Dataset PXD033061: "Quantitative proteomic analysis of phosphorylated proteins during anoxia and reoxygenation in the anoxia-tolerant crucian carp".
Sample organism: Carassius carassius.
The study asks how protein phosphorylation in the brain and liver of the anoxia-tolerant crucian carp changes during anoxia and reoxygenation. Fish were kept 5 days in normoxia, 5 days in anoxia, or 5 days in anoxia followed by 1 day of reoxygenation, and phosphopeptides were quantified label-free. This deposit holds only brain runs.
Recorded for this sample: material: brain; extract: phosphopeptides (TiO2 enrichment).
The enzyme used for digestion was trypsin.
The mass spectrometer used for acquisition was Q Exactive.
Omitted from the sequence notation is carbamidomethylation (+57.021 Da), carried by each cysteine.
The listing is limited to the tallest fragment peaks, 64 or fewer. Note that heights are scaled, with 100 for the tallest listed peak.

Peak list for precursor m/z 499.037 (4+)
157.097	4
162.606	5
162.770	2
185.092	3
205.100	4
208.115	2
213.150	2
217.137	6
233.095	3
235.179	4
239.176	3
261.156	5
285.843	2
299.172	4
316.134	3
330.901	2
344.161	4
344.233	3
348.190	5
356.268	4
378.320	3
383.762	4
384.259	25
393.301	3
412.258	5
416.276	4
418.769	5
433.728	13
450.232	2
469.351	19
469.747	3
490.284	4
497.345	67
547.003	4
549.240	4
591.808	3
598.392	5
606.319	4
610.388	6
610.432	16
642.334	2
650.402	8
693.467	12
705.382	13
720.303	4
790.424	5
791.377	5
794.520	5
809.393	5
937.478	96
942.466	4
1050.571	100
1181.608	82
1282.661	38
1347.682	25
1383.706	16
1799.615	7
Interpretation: LK(me)GAILTTMLATRNFSGGK - fairly high
Monoisotopic mass: 1992.1190 Da
Matched intensity: 74%
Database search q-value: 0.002
Protein match: calcium/calmodulin-dependent protein kinase (LOC113038291, A0A6P6IVJ7)
Protein positions: 380-398
Measured neutral mass: 1992.119 Da
Marked peaks: 261.156 is y3, 348.190 is y4, 433.728 is y8++, 937.478 is y9, 1050.571 is y10, 1181.608 is y11, 1282.661 is y12, 1383.706 is y13, 384.259 is b4, 497.345 is b5, 610.432 is b6, 239.176 is b2-NH3, 693.467 is b7-H2O, 794.520 is b8-H2O, 356.268 is a4, 469.351 is a5, 205.100 is int TM-CO, 233.095 is int TM